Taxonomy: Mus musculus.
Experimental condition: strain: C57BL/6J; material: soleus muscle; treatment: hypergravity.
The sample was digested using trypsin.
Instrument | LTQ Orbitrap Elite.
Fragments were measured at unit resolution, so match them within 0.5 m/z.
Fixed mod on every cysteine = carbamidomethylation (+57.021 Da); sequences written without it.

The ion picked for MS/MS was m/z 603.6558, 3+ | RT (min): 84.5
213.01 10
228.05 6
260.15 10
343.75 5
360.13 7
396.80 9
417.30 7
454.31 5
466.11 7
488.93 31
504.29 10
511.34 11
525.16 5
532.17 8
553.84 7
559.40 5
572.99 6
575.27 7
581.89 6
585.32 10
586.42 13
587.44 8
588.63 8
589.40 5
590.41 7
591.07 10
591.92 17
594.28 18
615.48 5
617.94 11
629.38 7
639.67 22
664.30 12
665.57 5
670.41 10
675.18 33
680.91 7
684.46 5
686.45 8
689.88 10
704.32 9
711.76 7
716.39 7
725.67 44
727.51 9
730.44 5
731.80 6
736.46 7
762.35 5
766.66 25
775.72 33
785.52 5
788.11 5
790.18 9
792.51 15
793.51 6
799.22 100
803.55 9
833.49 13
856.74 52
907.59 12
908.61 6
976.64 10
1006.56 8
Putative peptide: PDFTATAVVDGAFKEIK - fairly high
Modified residues: none | Molecular formula: C83H129N19O26 | Monoisotopic mass: 1807.9356 Da | Intensity explained: 52% | Bonds covered: 12 of 16 | Source protein: Peroxiredoxin-2 (Prdx2, Q61171) | Protein positions: 13-29 | Protein's organism: Mus musculus | Measured neutral mass: 1807.946 Da
Explained peaks:
m/z 799.22: y_15^2+
m/z 856.74: y_16^2+
m/z 725.67: y_14^2+
m/z 675.18: y_13^2+
m/z 775.72: b_15^2+
m/z 639.67: y_12^2+
m/z 792.51: y_7
m/z 907.59: y_8
m/z 664.30: y_5
m/z 213.01: b_2
m/z 260.15: y_2
m/z 803.55: b_8
m/z 704.32: b_7
m/z 396.80: y_7^2+
m/z 588.63: y_11^2+
m/z 1006.56: y_9
m/z 532.17: b_5
m/z 360.13: b_3
m/z 908.61: y_8 isotope
m/z 793.51: y_7 isotope
m/z 454.31: y_8^2+